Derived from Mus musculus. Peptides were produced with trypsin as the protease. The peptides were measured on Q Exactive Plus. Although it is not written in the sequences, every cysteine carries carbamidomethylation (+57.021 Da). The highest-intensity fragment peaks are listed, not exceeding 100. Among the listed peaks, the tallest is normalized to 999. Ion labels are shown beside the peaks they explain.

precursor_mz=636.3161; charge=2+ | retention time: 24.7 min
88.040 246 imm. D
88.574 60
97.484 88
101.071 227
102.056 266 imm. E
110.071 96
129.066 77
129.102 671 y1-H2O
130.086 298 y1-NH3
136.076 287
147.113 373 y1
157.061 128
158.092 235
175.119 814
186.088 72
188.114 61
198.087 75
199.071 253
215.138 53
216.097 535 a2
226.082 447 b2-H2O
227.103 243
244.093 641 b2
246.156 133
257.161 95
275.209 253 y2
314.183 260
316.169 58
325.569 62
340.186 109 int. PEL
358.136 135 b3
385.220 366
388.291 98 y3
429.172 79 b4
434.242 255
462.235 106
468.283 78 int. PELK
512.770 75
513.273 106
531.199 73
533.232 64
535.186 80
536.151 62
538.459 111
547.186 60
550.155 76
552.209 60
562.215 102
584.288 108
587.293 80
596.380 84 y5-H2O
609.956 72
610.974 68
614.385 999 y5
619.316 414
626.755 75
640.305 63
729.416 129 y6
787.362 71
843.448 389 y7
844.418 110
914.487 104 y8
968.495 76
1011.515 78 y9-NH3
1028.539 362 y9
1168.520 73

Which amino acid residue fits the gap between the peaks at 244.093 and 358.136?
The match is asparagine (N): gap 114.043, residue mass 114.043.

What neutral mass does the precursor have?
The expression (m/z − 1.00728) × 2 evaluates to 1270.618 Da.

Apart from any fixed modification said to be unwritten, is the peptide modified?
Nope.

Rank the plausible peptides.
NENANDPELKK
How sure: 0.99
Other contenders: none found